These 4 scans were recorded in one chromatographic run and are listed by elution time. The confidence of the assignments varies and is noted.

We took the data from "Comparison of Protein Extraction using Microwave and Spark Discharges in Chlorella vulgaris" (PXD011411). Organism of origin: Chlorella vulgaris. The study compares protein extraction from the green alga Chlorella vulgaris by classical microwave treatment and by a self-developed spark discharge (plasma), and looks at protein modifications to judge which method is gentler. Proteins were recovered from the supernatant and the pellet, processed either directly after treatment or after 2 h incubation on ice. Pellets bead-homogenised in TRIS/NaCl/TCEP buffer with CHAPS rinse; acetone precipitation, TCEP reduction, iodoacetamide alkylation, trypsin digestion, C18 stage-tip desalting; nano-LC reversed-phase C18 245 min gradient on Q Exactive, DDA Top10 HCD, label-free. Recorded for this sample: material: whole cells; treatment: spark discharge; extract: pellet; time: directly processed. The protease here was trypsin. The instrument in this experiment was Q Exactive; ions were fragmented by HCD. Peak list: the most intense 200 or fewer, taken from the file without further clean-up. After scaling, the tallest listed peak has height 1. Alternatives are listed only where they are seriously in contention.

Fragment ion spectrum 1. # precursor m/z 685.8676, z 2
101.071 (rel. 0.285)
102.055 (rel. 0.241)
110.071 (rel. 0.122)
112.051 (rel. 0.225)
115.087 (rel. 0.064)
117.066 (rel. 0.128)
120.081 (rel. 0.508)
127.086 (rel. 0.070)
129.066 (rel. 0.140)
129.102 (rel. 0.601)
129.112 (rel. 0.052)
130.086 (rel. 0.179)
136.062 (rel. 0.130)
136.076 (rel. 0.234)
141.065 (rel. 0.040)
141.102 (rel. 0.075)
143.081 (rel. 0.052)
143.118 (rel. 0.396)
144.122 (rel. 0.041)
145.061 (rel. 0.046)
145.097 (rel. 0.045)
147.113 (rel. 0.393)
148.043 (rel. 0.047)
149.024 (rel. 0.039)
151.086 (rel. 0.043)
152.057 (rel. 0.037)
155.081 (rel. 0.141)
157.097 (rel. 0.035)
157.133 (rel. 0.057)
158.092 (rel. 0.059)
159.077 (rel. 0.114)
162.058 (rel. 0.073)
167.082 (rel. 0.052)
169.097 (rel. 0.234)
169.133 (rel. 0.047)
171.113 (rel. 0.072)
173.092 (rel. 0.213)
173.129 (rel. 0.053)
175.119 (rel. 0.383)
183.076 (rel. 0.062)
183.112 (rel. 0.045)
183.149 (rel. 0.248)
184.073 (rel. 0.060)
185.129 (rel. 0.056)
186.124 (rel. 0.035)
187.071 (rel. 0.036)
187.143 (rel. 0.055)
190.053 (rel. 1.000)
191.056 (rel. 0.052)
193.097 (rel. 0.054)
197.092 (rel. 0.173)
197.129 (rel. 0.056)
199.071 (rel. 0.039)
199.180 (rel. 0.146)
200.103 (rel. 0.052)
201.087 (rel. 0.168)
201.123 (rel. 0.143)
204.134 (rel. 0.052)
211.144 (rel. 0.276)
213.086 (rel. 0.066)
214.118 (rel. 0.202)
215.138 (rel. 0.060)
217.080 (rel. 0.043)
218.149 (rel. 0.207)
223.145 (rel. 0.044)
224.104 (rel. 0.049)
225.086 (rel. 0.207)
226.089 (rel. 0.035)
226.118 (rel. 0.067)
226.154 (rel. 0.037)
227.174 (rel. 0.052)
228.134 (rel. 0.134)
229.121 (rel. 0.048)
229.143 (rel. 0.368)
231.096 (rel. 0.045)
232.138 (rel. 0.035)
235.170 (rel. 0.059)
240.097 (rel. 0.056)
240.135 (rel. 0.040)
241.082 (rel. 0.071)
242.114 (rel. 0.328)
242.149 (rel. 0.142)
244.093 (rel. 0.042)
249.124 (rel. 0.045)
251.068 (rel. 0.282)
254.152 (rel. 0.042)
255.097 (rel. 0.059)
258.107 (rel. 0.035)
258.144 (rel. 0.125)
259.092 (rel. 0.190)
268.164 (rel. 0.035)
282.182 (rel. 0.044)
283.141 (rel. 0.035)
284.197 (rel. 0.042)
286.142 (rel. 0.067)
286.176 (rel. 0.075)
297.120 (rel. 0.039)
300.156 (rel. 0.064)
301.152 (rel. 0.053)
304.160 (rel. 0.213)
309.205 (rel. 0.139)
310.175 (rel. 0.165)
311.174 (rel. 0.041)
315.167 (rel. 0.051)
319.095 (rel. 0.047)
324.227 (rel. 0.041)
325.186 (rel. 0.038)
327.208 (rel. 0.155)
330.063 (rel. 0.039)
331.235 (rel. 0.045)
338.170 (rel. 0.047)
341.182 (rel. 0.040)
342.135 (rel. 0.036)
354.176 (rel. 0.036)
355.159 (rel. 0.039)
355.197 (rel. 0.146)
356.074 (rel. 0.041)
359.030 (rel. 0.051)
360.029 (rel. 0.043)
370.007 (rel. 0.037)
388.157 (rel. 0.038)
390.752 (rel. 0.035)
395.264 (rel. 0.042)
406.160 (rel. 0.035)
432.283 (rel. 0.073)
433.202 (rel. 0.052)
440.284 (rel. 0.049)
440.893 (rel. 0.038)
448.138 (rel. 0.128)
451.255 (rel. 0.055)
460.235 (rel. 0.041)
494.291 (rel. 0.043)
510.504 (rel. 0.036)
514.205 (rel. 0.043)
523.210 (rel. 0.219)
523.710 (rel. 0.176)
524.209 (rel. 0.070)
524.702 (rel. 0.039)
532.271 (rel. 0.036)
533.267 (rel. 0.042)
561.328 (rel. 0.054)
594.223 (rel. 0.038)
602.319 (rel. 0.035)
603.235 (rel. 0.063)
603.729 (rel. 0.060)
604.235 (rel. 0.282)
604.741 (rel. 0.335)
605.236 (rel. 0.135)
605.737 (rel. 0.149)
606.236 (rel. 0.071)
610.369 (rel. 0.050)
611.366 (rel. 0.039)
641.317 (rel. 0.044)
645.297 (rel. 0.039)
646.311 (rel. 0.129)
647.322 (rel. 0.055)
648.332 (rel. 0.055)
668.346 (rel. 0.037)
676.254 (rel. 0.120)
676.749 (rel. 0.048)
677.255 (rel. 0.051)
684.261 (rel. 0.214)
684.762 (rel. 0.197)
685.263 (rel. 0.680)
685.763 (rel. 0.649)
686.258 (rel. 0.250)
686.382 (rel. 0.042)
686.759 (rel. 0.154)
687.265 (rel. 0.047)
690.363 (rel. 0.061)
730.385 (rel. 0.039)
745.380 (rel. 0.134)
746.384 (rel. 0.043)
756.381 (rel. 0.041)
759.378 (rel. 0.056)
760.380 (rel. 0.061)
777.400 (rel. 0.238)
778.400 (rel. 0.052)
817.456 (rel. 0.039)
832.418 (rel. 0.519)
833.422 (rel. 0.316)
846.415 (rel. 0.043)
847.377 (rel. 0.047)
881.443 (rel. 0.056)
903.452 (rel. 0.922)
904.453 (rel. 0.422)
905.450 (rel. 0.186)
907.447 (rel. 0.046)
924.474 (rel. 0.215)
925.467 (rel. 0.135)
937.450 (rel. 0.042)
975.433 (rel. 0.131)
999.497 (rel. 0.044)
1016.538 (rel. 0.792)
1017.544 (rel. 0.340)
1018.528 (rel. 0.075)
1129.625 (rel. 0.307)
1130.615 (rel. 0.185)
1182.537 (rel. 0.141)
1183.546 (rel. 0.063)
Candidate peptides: {"[Carbamidomethyl]-SPLLASVNVEER": "55%", "none of these": "45%"}
Ions assigned:
  175.119 y1
  304.160 y2
  433.202 y3
  532.271 y4
  646.311 y5
  745.380 y6
  832.418 y7
  903.452 y8
  1016.538 y9
  1129.625 y10
  145.061 b1
  242.114 b2
  355.197 b3
  158.092 y1-NH3
  999.497 y9-NH3
  224.104 b2-H2O
  117.066 a1
  214.118 a2
  327.208 a3
  240.135 internal ASV-H2O
  258.144 internal ASV
  283.141 internal SVN-H2O
  301.152 internal SVN
  324.227 internal PLL
  395.264 internal PLLA
  102.055 imm. E
  129.112 imm. R
  746.384 y6 isotope
  833.422 y7 isotope
  904.453 y8 isotope
  905.450 y8 2nd isotope
  1017.544 y9 isotope

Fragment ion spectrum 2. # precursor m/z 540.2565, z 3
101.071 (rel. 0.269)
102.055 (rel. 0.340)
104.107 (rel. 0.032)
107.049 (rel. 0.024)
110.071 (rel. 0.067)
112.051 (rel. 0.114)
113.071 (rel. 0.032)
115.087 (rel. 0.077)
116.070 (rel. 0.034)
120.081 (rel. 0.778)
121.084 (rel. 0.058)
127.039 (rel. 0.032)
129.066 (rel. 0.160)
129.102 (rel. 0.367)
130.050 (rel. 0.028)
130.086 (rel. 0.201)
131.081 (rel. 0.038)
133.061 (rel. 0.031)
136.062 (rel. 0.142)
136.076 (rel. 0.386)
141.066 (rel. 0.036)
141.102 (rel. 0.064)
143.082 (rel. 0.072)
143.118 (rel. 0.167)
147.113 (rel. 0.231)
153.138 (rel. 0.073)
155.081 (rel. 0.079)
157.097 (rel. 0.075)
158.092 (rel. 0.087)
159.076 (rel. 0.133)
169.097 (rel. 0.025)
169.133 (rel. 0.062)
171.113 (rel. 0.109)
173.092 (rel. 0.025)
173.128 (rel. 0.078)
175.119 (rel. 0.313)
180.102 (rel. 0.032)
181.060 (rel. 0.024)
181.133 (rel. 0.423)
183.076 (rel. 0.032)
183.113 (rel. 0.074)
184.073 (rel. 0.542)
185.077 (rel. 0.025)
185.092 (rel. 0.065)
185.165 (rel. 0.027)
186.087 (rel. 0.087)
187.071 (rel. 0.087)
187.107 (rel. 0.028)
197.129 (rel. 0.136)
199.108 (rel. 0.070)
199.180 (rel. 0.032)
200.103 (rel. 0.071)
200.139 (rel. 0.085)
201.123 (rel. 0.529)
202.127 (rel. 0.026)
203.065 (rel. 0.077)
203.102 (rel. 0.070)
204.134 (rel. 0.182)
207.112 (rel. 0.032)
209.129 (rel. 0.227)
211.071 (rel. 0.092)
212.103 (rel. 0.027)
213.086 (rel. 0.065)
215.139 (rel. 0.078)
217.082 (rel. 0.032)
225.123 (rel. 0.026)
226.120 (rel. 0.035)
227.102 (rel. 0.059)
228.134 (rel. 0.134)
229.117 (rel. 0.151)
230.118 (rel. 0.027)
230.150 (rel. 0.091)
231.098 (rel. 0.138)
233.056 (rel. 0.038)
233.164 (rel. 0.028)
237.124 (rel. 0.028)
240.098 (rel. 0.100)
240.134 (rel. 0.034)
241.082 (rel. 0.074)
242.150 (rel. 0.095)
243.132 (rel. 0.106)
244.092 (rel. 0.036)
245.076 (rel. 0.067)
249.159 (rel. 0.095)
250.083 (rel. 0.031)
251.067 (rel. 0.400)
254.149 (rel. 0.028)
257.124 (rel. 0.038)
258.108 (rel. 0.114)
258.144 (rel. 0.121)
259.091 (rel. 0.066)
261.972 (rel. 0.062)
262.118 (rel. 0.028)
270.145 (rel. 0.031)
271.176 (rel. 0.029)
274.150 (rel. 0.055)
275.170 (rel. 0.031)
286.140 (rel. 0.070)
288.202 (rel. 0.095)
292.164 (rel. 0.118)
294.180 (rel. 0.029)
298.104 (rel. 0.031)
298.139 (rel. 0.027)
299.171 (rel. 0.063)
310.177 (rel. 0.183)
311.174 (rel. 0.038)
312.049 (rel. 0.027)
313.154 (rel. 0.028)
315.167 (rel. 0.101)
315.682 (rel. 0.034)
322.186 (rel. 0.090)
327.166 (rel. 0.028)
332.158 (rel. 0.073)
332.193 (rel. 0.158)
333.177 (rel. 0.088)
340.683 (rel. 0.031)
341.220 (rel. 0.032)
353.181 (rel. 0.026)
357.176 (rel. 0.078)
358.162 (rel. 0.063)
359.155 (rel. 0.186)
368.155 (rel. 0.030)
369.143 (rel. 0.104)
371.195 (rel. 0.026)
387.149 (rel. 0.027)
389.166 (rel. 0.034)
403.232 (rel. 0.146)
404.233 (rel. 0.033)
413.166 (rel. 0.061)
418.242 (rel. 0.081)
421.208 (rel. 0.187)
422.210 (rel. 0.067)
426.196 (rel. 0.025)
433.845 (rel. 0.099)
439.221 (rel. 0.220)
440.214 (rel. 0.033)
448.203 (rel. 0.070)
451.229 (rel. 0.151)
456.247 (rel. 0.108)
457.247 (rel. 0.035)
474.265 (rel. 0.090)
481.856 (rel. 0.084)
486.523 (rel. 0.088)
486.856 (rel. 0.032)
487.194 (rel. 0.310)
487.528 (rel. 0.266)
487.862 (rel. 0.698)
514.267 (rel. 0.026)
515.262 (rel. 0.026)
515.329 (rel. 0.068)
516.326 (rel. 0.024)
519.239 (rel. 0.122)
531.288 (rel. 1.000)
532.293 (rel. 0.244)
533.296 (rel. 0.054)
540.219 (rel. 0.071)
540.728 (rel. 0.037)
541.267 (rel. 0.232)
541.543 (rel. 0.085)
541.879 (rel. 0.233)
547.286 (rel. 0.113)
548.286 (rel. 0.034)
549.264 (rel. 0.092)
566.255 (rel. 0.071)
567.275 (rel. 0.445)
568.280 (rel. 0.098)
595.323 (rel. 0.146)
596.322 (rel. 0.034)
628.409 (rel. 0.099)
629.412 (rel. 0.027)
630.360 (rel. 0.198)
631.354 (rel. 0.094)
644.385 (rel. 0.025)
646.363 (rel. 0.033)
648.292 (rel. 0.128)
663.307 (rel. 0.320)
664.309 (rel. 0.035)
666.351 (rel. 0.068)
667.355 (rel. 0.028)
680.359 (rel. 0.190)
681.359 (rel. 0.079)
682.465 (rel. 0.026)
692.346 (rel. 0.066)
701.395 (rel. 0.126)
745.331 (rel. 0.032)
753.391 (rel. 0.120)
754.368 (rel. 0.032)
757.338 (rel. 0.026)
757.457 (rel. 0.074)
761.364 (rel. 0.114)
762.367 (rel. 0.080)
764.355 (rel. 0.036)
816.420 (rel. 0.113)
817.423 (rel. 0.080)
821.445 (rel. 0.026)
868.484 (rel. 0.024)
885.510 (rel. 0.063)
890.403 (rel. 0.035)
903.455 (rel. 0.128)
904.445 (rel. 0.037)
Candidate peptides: {"DIEEQLELEADEGK with an M+1 precursor": "90%"}
Ions assigned:
  147.113 y1
  204.134 y2
  333.177 y3
  448.203 y4
  519.239 y5
  761.364 y7
  890.403 y8
  229.117 b2
  358.162 b3
  129.102 y1-H2O
  130.086 y1-NH3
  187.107 y2-NH3
  315.167 y3-H2O
  201.123 a2
  101.071 imm. Q
  102.055 imm. E
  202.127 a2 isotope
  230.118 b2 isotope
  762.367 y7 isotope

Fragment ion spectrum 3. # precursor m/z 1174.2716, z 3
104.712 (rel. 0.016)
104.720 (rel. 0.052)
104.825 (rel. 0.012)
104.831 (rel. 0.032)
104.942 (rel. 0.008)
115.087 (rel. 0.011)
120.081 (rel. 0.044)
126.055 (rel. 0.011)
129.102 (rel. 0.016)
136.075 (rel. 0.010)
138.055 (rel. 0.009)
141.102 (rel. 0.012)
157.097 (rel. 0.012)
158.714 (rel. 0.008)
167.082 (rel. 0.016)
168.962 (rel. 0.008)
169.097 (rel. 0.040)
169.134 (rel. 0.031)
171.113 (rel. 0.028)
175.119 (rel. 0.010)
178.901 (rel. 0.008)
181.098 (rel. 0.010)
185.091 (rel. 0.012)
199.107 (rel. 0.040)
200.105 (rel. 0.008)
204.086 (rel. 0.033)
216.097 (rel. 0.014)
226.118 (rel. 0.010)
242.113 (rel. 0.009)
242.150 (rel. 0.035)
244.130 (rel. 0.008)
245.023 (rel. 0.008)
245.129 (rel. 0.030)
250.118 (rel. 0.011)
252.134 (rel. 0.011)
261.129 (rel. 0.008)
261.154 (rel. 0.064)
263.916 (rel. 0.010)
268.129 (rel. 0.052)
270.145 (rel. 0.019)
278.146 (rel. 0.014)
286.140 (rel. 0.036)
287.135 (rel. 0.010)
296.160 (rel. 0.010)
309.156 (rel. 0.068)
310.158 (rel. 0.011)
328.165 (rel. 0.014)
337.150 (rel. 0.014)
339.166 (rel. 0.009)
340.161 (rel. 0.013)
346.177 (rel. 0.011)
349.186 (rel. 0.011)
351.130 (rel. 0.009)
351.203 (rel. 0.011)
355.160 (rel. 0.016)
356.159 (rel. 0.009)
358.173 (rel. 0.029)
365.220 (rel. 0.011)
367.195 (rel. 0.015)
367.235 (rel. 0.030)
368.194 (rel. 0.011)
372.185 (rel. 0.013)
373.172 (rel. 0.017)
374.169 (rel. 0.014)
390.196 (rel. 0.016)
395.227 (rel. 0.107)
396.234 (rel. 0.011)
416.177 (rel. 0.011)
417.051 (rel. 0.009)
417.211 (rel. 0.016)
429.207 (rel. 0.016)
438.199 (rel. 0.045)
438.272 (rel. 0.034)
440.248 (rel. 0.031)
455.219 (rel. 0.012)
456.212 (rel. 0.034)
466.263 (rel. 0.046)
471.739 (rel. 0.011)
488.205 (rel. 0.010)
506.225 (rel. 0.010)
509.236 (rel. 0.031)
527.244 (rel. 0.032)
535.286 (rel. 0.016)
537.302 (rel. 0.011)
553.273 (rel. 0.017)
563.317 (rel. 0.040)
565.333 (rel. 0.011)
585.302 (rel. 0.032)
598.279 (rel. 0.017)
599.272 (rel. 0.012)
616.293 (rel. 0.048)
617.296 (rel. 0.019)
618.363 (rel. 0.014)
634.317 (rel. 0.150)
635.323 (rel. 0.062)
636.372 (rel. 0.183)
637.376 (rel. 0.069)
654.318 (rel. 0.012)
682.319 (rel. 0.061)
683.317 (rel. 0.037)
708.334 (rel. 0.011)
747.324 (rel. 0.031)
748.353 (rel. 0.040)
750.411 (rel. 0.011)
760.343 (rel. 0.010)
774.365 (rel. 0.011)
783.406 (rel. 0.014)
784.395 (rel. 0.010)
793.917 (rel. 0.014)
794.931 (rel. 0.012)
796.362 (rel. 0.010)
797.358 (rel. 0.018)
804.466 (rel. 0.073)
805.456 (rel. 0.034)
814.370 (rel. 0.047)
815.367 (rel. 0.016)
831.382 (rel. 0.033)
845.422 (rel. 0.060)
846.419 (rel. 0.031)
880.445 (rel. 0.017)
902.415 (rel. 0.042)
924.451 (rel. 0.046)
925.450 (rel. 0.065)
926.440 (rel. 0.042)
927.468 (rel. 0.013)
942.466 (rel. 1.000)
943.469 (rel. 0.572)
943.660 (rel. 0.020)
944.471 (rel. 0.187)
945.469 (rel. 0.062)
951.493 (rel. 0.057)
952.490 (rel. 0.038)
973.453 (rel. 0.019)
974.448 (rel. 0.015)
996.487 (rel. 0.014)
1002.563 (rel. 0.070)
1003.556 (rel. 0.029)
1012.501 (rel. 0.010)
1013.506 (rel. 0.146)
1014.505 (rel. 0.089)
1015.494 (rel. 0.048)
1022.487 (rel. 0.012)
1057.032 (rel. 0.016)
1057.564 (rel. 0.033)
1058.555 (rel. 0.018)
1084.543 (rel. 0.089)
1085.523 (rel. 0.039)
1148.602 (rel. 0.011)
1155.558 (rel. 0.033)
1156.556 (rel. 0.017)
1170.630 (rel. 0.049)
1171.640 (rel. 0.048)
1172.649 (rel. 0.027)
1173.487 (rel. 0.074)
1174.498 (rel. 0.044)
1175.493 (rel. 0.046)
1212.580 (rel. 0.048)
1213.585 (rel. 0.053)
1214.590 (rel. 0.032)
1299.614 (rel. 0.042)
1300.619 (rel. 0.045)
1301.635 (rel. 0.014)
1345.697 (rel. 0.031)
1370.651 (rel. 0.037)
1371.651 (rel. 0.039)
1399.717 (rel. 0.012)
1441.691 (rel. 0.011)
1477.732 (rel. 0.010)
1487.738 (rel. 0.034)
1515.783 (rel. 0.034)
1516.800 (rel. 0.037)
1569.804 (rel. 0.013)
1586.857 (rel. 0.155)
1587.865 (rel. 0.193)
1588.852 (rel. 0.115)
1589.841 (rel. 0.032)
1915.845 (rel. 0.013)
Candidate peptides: no confident match

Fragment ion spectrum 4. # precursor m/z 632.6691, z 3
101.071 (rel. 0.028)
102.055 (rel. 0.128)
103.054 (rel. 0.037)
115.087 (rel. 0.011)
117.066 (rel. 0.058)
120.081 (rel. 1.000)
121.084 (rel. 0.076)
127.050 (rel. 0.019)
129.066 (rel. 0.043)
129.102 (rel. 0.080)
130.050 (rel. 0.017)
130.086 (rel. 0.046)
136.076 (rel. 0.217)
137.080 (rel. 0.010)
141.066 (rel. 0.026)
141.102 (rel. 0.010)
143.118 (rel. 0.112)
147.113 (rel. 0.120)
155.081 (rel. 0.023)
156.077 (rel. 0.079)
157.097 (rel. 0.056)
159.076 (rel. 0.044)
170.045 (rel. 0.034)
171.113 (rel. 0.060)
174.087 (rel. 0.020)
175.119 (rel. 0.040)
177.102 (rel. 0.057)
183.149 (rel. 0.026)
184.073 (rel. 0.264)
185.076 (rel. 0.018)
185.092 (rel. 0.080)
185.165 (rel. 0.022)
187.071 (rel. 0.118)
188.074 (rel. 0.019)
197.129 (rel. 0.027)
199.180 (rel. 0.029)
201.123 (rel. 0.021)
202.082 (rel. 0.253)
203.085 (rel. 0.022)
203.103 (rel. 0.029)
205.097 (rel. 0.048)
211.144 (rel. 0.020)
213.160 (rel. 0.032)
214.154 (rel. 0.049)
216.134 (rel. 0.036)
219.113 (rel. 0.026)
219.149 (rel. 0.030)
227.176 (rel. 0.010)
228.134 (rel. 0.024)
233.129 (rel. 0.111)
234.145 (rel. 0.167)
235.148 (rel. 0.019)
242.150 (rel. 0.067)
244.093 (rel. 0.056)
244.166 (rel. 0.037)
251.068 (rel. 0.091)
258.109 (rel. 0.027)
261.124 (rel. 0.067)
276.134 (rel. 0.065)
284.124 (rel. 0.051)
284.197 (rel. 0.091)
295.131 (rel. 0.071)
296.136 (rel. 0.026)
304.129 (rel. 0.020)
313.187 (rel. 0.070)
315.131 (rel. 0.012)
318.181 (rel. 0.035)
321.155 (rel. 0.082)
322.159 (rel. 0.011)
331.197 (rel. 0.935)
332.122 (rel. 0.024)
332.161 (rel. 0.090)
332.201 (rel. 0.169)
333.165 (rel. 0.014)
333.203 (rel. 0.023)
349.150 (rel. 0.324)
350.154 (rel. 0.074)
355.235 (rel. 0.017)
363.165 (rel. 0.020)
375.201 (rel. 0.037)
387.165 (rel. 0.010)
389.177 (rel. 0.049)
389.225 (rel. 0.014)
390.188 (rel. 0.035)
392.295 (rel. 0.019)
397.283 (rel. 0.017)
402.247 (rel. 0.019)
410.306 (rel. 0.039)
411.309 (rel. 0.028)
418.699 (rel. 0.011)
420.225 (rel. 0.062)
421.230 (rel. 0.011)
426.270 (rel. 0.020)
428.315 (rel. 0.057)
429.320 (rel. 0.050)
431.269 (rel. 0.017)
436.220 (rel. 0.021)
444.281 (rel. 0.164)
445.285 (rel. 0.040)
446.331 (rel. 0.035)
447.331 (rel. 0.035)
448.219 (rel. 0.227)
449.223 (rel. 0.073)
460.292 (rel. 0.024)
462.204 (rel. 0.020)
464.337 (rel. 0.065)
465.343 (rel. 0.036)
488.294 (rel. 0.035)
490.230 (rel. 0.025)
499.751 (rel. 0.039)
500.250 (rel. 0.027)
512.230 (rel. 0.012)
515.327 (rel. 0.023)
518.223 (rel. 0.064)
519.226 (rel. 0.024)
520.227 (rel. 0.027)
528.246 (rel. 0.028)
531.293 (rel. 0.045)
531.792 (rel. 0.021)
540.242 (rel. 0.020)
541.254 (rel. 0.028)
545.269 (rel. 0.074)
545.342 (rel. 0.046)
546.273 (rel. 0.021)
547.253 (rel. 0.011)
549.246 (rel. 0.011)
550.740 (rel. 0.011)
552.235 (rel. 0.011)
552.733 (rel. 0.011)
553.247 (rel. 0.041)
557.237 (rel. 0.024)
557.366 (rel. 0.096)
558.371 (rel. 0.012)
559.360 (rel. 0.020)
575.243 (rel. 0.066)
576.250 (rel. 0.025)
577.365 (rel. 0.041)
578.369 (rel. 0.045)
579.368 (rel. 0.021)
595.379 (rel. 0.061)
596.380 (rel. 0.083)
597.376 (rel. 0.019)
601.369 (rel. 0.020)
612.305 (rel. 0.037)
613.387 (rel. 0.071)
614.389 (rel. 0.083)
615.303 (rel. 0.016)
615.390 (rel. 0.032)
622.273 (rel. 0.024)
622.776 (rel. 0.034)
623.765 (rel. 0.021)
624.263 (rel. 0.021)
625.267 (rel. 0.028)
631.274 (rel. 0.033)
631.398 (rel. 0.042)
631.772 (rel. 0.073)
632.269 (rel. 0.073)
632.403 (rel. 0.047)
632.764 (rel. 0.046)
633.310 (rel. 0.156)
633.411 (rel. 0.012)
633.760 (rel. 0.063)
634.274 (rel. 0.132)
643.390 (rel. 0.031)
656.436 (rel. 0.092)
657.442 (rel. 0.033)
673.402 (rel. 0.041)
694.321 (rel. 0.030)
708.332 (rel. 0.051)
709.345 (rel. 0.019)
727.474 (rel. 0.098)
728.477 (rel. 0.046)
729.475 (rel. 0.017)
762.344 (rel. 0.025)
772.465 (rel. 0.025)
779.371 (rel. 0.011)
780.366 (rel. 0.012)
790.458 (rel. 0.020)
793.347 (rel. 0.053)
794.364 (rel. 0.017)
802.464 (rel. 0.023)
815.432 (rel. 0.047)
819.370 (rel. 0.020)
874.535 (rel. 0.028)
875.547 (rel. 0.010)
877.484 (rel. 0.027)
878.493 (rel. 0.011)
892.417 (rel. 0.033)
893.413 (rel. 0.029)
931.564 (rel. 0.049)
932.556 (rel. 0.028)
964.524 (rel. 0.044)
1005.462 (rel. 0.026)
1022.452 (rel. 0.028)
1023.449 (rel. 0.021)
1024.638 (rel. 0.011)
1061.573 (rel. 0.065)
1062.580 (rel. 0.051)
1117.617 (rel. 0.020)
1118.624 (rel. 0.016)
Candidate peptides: {"[Carbamidomethyl]-SGFVPYAGEGFAVLIPSK": "75%", "none of these": "25%"}
Ions assigned:
  147.113 y1
  234.145 y2
  331.197 y3
  444.281 y4
  557.366 y5
  656.436 y6
  727.474 y7
  874.535 y8
  931.564 y9
  1117.617 y11
  202.082 b2
  349.150 b3
  448.219 b4
  545.269 b5
  708.332 b6
  779.371 b7
  1022.452 b10
  129.102 y1-H2O
  130.086 y1-NH3
  216.134 y2-H2O
  313.187 y3-H2O
  157.097 y3-H2O^2
  426.270 y4-H2O
  355.235 y7-H2O^2
  184.073 b2-H2O
  117.066 a1
  174.087 a2
  321.155 a3
  420.225 a4
  101.071 internal AG-CO
  129.066 internal AG
  143.118 internal AV-CO
  159.076 internal GE-CO
  171.113 internal AV
  177.102 internal GF-CO
  183.149 internal IP-CO
  185.092 internal PS
  185.165 internal VL-CO
  187.071 internal GE
  197.129 internal VP
  199.180 internal LI-CO
  205.097 internal GF
  211.144 internal IP
  213.160 internal VL
  219.113 internal FA
  227.176 internal LI
  233.129 internal PY-CO
  244.093 internal GEG
  258.109 internal AGE
  261.124 internal PY
  276.134 internal GFA
  284.197 internal AVL
  315.131 internal AGEG
  318.181 internal FAV
  332.161 internal PYA
  375.201 internal GFAV
  397.283 internal AVLI
  518.223 internal PYAGE
  575.243 internal PYAGEG
  102.055 imm. E
  120.081 imm. F
  136.076 imm. Y
  121.084 imm. F isotope
  137.080 imm. Y isotope
  185.076 b2-H2O isotope
  188.074 internal GE isotope
  203.085 b2 isotope
  235.148 y2 isotope
  322.159 a3 isotope
  332.201 y3 isotope
  333.165 internal PYA isotope
  333.203 y3 2nd isotope
  350.154 b3 isotope
  421.230 a4 isotope
  445.285 y4 isotope
  449.223 b4 isotope
  519.226 internal PYAGE isotope
  546.273 b5 isotope
  558.371 y5 isotope
  576.250 internal PYAGEG isotope
  657.442 y6 isotope
  728.477 y7 isotope
  729.475 y7 2nd isotope
  1023.449 b10 isotope
  1118.624 y11 isotope